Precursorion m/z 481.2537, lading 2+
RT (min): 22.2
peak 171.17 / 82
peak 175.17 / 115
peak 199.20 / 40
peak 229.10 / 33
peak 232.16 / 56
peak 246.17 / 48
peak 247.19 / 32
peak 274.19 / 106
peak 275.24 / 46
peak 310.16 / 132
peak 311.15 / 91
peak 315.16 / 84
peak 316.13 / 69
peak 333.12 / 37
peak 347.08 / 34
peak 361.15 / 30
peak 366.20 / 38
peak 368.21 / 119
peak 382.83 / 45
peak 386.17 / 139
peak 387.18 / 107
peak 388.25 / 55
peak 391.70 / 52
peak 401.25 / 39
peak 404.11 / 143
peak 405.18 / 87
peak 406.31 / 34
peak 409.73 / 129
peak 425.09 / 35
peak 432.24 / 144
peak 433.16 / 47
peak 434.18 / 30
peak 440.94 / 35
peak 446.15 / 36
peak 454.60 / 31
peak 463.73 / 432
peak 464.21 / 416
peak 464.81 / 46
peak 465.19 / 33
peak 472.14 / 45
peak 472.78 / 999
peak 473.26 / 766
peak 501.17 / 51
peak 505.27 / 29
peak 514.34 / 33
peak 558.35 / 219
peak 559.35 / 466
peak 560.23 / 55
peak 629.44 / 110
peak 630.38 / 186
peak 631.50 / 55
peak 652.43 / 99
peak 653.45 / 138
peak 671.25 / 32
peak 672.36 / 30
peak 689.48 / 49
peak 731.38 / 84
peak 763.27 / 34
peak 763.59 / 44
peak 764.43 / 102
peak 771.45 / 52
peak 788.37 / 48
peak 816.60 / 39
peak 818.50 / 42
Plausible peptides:
#1 SGSTAGNLVR 99%
Mods: none | Theoretical neutral mass: 960.4989 Da | Mass error: -6.2 ppm | Matched intensity: 15% | Cleavages seen: 5 of 9 | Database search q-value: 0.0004 | From protein: Myosin motor domain-containing protein (AB1Y20_021352, A0AB34JKD2) | Position in protein: 1543-1552 | Taxon: Prymnesium parvum | Neutral mass: 960.493 Da
Annotated peaks: 175.17 = y1; 274.19 = y2; 558.35 = y5; 629.44 = y6; 232.16 = b3; 333.12 = b4; 404.11 = b5; 386.17 = b5-H2O; 671.25 = b8-NH3; 315.16 = b4-H2O or y6 2+

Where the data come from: The biological material was derived from Prymnesium parvum. The sample: strain: 12B1; material: lyophilized cell pellet; extract: tryptic peptides (urea/SDS lysate). Protease used: trypsin. Spectra from Orbitrap Fusion, fragmentation method CID. Low-resolution MS/MS; allow 0.5 m/z on fragment masses.